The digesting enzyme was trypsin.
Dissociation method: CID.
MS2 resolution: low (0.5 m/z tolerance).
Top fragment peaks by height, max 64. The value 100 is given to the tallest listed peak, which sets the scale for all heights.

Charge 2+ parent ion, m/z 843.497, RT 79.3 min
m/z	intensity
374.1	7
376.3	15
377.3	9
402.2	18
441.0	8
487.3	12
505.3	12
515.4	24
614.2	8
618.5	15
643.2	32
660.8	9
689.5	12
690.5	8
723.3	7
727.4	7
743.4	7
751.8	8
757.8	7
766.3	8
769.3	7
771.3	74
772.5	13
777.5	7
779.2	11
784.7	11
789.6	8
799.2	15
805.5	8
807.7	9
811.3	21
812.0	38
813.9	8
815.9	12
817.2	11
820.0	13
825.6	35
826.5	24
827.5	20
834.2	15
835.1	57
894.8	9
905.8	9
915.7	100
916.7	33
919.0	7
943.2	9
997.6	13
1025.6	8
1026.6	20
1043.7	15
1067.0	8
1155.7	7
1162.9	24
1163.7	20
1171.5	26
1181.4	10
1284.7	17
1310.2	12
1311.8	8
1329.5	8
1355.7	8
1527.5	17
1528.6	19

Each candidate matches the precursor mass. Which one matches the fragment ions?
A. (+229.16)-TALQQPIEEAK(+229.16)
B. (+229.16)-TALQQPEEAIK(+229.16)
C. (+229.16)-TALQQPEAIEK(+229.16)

C; (+229.16)-TALQQPEAIEK(+229.16). Matched b and y ions stand at 10 for A, 12 for B and 15 for C.

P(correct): 0.99
Ions assigned:
915.7  y6
771.3  b5
916.7  y6+i
643.2  b4
1171.5  y8
515.4  b3
1026.6  y7-17
402.2  b2
1284.7  y9
1043.7  y7
618.5  y3
376.3  y1
772.5  b5+i
997.6  b7
505.3  y2
487.3  a3
689.5  y4
1355.7  y10
1025.6  y7-18
374.1  a2
743.4  a5